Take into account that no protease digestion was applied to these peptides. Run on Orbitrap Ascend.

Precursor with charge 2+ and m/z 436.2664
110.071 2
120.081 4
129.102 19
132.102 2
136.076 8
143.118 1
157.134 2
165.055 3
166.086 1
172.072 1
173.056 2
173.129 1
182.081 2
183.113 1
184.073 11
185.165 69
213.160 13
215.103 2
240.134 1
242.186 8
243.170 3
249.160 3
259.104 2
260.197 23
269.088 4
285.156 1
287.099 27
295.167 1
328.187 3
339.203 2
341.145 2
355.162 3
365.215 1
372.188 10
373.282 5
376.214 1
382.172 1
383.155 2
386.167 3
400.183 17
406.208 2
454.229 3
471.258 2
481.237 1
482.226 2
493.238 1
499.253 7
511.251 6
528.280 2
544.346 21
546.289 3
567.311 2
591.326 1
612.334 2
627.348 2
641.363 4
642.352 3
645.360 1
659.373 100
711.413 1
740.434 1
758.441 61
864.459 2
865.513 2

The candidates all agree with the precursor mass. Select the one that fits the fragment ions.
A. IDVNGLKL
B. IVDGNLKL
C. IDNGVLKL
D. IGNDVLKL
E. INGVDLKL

Answer B: IVDGNLKL.

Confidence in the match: 0.99
Peak identities:
- 132.102: y1
- 172.072: internal GN
- 173.056: internal DG
- 185.165: a2
- 213.160: b2
- 215.103: internal VD
- 242.186: y2-H2O
- 243.170: y2-NH3
- 260.197: y2
- 285.156: internal GNL
- 287.099: internal DGN
- 328.187: b3
- 373.282: y3
- 386.167: internal VDGN
- 400.183: internal DGNL
- 471.258: a5
- 481.237: b5-H2O
- 482.226: b5-NH3
- 499.253: b5
- 544.346: y5
- 612.334: b6
- 641.363: y6-H2O
- 642.352: y6-NH3
- 659.373: y6
- 740.434: b7
- 758.441: y7